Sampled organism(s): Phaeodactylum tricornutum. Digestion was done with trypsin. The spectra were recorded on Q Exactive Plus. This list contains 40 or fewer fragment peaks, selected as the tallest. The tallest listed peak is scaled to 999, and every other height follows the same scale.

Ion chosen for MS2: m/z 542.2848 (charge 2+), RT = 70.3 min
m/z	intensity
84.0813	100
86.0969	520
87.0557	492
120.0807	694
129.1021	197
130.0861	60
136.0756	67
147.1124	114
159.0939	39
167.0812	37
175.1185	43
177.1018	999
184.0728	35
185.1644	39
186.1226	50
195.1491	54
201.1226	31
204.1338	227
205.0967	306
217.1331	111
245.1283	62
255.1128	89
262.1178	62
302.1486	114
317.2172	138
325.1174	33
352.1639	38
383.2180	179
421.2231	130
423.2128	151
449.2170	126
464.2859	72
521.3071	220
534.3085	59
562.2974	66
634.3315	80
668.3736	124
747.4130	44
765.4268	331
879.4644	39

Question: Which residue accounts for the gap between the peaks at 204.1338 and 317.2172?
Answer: Peak-to-peak difference 113.0834; matches leucine or isoleucine (L/I), residue mass 113.0841.

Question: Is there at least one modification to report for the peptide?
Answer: Negative.

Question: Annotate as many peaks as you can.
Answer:
K-NH3 immonium	84.0813
L/I immonium	86.0969
N immonium	87.0557
F immonium	120.0807
y1-H2O	129.1021
y1-NH3	130.0861
y1	147.1124
a2	177.1018
y2-H2O	186.1226
y2	204.1338
b2	205.0967
PF-CO internal	217.1331
PF internal	245.1283
FN internal	262.1178
PFG internal	302.1486
y3	317.2172
FGF internal	352.1639
y7++	383.2180
PFGF internal	449.2170
y4	464.2859
y5	521.3071
PFGFL internal	562.2974
y6	668.3736
y7	765.4268
y8	879.4644

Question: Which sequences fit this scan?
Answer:
#1 GFNPFGFLGK	almost certain, 99%

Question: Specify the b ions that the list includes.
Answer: b2.

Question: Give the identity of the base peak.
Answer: The ion a2 gives the peak at m/z 177.1018; it corresponds to the first 2 residues (GF), charge 1+, minus CO.